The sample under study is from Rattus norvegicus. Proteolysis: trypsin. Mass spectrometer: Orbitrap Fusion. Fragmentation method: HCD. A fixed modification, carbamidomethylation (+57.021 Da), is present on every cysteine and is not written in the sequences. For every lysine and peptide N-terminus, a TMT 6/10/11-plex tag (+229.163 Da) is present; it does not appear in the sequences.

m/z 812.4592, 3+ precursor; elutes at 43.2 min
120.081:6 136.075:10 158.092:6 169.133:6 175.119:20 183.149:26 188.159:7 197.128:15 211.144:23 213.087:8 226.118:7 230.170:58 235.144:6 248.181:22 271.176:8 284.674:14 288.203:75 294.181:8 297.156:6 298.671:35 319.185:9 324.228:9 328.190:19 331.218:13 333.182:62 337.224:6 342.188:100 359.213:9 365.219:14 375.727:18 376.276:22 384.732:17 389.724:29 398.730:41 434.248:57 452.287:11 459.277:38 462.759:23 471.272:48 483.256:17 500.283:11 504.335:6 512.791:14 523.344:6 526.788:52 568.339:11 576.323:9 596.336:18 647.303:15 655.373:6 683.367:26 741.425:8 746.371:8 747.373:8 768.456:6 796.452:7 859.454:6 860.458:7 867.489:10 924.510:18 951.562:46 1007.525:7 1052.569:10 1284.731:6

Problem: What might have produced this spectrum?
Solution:
1. TQHSLAGQVYAVPLIQPDLR	99%

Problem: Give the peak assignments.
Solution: 175.119 -> y1, 288.203 -> y2, 500.283 -> y4, 741.425 -> y6, 951.562 -> y8, 1284.731 -> y11, 331.218 -> b1, 459.277 -> b2, 596.336 -> b3, 298.671 -> b3++, 683.367 -> b4, 342.188 -> b4++, 796.452 -> b5, 398.730 -> b5++, 867.489 -> b6, 434.248 -> b6++, 924.510 -> b7, 462.759 -> b7++, 1052.569 -> b8, 526.788 -> b8++, 576.323 -> b9++, 158.092 -> y1-NH3, 271.176 -> y2-NH3, 483.256 -> y4-NH3, 333.182 -> b4-H2O++, 389.724 -> b5-H2O++, 568.339 -> a3, 655.373 -> a4, 768.456 -> a5, 169.133 -> internal-VP-CO, 183.149 -> internal-PL-CO, 197.128 -> internal-VP, 211.144 -> internal-PL, 213.087 -> internal-PD, 226.118 -> internal-QP, 324.228 -> internal-PLI, 452.287 -> internal-PLIQ, 136.075 -> imm. Y, 230.170 -> whole tag

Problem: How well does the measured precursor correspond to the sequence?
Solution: Error +0.9 ppm vs. calculated m/z 812.4585.